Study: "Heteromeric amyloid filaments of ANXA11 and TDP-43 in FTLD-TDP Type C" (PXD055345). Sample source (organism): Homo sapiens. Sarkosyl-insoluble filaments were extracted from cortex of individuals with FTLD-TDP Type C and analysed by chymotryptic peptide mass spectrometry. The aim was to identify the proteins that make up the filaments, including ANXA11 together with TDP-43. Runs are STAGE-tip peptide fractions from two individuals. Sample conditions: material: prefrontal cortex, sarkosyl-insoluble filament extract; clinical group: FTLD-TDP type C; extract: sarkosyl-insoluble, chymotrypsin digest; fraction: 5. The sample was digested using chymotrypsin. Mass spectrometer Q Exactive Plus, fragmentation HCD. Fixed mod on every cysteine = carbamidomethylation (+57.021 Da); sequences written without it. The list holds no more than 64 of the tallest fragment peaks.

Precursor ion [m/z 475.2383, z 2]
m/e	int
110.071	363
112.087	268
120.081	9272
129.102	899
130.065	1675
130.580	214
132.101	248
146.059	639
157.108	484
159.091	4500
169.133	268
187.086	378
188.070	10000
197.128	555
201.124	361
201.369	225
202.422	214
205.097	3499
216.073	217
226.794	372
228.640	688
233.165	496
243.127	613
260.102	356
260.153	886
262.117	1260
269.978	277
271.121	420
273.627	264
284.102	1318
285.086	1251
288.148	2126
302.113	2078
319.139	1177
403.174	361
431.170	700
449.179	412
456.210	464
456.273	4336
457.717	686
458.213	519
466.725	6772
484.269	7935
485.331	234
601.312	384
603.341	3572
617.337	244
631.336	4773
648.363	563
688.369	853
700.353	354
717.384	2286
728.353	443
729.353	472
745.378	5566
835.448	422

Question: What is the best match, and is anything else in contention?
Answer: RMPVFNW
Confidence: confident

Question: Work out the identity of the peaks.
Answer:
112.087 → imm. R-NH3
120.081 → imm. F
159.091 → imm. W
169.133 → internal PV-CO
187.086 → y1-H2O
197.128 → internal PV
205.097 → y1
260.153 → a2
262.117 → internal FN
271.121 → b2-NH3
288.148 → b2
302.113 → y2-NH3
319.139 → y2
449.179 → y3-NH3
456.273 → a4
466.725 → parent-NH3²⁺
484.269 → b4
603.341 → a5
631.336 → b5
717.384 → a6
728.353 → b6-NH3
745.378 → b6

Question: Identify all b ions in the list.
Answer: b2, b4, b5 and b6.